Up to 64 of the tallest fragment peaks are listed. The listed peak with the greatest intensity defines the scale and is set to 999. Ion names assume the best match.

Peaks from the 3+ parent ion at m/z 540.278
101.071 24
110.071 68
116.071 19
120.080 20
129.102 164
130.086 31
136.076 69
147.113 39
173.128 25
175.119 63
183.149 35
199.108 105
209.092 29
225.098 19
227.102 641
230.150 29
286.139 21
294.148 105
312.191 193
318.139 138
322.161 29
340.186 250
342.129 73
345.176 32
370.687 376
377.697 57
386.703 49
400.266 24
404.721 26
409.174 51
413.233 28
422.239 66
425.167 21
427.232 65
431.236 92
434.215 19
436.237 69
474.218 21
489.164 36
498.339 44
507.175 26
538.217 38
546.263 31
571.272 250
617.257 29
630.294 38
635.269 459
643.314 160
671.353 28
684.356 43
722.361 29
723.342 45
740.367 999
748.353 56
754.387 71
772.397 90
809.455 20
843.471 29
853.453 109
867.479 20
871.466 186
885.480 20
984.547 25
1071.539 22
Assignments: 147.113 y1 | 294.148 y2 | 409.174 y3 | 538.217 y4 | 635.269 y5 | 318.139 y5++ | 748.353 y6 | 671.353 b5 | 772.397 b6 | 386.703 b6++ | 871.466 b7 | 436.237 b7++ | 984.547 b8 | 129.102 y1-H2O | 130.086 y1-NH3 | 230.150 y2-CH4SO | 345.176 y3-CH4SO | 474.218 y4-CH4SO | 571.272 y5-CH4SO | 617.257 y5-H2O | 286.139 y5-CH4SO++ | 684.356 y6-CH4SO | 754.387 b6-H2O | 377.697 b6-H2O++ | 853.453 b7-H2O | 427.232 b7-H2O++ | 843.471 a7 | 340.186 int(LPE) | 342.129 int(PED) | 489.164 int(PEDM[+15.9949]) | 110.071 H immonium | 136.076 Y immonium
Top hit: KLHEYTVLPEDM[+15.9949]K
How sure: secure, 99%
Chemical formula: C72H115N17O23S; Theoretical neutral mass: 1617.8072 Da; Matched intensity: 46%; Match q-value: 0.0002; Source protein: Nebulin-related-anchoring protein (NRAP, Q86VF7); Position in protein: 655-667; Species: Homo sapiens; Measured neutral mass: 1617.812 Da

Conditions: The material is from Homo sapiens. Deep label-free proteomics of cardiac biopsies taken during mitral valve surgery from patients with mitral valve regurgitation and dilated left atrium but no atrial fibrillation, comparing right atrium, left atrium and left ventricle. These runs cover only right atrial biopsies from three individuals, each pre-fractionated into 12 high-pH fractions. Sample conditions: material: right atrium biopsy; clinical group: mitral valve regurgitation; fraction: 9. Protease for the digest: trypsin. Spectra from Q Exactive, fragmentation method HCD.